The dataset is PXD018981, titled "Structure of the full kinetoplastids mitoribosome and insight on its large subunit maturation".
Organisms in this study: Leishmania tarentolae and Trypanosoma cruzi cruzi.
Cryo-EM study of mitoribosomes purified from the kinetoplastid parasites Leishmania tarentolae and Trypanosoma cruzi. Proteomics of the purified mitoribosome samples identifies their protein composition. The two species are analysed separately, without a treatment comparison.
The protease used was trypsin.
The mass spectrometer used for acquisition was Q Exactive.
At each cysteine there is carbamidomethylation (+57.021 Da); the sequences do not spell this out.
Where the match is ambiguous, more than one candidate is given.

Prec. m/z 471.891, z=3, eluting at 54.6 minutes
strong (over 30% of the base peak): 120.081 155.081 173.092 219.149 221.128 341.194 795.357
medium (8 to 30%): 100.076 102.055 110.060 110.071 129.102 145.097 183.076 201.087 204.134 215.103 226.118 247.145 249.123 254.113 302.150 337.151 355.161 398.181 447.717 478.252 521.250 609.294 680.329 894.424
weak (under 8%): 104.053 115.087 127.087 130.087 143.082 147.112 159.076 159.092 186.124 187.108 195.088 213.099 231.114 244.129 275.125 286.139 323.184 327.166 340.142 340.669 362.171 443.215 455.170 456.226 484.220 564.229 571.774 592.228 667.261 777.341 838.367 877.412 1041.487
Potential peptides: {"EAATFVDAMHHGK": 0.99}
Modified residues: none
Share of listed intensity explained: 79%
Cleavages seen: 11 of 12
Source protein: Pentacotripeptide-repeat region of PRORP domain-containing protein (LtaPh_2904451, A0A640KL19)
Species: Leishmania tarentolae
Measured neutral mass: 1412.651 Da
Residues whose order the peaks leave open: E1-A2
Assignments: [(102.06, "a1"), (104.05, "imm(M)"), (110.07, "imm(H)"), (115.09, "int AA-CO"), (120.08, "imm(F)"), (129.10, "y1-H2O"), (130.09, "y1-NH3"), (143.08, "int AA"), (147.11, "y1"), (173.09, "a2"), (183.08, "b2-H2O"), (186.12, "y2-H2O"), (187.11, "y2-NH3"), (195.09, "int HG"), (201.09, "b2"), (204.13, "y2"), (215.10, "int VD"), (219.15, "int FV-CO"), (221.13, "int TF-CO"), (231.11, "y4-NH3 2+"), (244.13, "a3"), (247.15, "int FV"), (249.12, "int TF"), (254.11, "b3-H2O"), (275.13, "int HH"), (286.14, "int VDA"), (323.18, "y3-H2O"), (340.14, "int AMH"), (340.67, "y6 2+"), (341.19, "y3"), (355.16, "b4-H2O"), (362.17, "int FVD"), (398.18, "y7 2+"), (447.72, "y8 2+"), (455.17, "int DAMH"), (478.25, "y4"), (521.25, "y9 2+"), (571.77, "y10 2+"), (609.29, "y5"), (680.33, "y6"), (777.34, "y7-H2O"), (795.36, "y7"), (894.42, "y8"), (1041.49, "y9")]